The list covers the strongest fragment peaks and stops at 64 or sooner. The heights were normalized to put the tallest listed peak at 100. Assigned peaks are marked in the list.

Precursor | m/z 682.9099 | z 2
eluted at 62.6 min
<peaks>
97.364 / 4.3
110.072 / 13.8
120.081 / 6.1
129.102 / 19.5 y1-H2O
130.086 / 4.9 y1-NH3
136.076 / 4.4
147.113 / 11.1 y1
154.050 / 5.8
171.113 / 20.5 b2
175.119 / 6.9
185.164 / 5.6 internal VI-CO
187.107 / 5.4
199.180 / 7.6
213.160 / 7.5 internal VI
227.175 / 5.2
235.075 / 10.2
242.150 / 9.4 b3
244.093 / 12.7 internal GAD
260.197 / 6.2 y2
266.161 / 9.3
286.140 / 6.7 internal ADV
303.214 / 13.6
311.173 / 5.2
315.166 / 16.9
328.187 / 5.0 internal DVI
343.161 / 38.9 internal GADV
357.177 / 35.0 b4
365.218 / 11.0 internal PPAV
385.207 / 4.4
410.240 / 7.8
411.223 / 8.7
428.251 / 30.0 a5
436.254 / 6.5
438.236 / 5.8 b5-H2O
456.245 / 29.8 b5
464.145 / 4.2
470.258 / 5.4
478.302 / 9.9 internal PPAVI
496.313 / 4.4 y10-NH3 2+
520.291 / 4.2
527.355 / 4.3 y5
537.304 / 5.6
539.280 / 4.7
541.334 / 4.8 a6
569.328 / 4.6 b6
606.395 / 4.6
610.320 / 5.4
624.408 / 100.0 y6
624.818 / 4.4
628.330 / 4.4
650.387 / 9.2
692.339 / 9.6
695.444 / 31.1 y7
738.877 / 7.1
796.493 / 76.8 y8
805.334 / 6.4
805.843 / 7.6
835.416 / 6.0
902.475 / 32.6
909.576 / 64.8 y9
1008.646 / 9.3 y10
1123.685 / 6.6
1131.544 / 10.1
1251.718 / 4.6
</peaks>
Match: IGADVITAPPAVIK (prob. 0.99)
Theoretical neutral mass: 1363.8075 Da; Precursor mass error: -1.7 ppm; Matched intensity: 67%; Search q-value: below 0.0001; From protein: Probable transaldolase (tal, A1B4Z2)
Probably mixed in: SM[Oxidation]NDPLGDMLTR, 2+, precursor 683.31. Ions: 175.12: y1, 235.08: b2, 464.15: b4, 520.29: y4, 692.34: y6, 902.48: y8, 1131.54: y10

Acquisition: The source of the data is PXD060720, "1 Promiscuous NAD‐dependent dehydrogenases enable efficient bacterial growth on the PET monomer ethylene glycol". Sample origin: Paracoccus denitrificans SD1. Sample details: material: cells. Proteins were proteolysed with trypsin. The instrument was Orbitrap Exploris 480, and the fragmentation method was HCD.